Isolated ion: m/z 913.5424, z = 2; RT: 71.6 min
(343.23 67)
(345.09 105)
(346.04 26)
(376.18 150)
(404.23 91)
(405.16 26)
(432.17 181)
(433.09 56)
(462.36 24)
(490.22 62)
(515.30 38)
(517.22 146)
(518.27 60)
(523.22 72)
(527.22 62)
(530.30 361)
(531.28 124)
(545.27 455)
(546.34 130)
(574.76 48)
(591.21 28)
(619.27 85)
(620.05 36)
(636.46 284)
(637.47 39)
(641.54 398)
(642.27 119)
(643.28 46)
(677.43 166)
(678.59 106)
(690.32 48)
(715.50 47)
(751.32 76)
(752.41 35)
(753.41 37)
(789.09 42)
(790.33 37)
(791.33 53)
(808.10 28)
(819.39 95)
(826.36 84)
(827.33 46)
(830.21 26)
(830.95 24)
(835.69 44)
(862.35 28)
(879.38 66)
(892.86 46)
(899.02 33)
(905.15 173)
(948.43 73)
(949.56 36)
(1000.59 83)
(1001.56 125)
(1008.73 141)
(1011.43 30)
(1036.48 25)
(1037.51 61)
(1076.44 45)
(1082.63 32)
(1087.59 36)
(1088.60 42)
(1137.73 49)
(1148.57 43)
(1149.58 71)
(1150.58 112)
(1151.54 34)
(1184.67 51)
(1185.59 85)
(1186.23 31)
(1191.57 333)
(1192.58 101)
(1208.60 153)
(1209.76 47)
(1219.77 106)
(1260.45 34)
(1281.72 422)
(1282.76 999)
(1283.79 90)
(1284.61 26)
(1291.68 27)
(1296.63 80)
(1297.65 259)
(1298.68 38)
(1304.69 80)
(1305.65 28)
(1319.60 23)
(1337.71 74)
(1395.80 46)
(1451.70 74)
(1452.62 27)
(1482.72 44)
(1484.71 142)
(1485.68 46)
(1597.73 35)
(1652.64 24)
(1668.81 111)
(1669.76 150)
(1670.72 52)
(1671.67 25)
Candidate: [+229.1629]-DSLPPSPLLFPGK[+229.1629]
Confidence: 99%
Lower-ranked matches: none
PTMs: a TMT 6/10/11-plex tag on the N-terminus and a TMT 6/10/11-plex tag on K13
Calculated mass: 1825.0755 Da
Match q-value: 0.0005
Protein match: NHL repeat-containing protein 2 (NHLRC2, Q8NBF2)
Location: 216-228
Taxon: Homo sapiens
Fragment annotation:
- 345.09: b(1)
- 376.18: y(1)
- 404.23: a(2)
- 432.17: b(2)
- 433.09: b(2) isotope
- 517.22: a(3)
- 527.22: b(3)-H2O
- 530.30: y(3)
- 531.28: y(3) isotope
- 545.27: b(3)
- 546.34: b(3) isotope
- 641.54: y(10)(2+)
- 642.27: b(4)
- 643.28: b(4) isotope
- 677.43: y(4)
- 826.36: b(6)
- 827.33: b(6) isotope
- 1000.59: y(7)
- 1036.48: b(8)
- 1087.59: y(8)
- 1149.58: b(9)
- 1184.67: y(9)
- 1281.72: y(10)
- 1296.63: b(10)

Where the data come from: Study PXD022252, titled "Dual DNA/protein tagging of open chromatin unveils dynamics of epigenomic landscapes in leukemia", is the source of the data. Biological source: Homo sapiens. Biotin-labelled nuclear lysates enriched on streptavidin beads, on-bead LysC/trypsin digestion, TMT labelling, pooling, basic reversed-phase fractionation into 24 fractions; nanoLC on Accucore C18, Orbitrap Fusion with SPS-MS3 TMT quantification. Recorded for this sample: material: nuclear lysate; extract: streptavidin enrichment of biotin-tagged chromatin proteins. Proteolytic enzyme: trypsin. Instrument and fragmentation method: LTQ Orbitrap, CID. Fragments were measured at unit resolution, so match them within 0.5 m/z.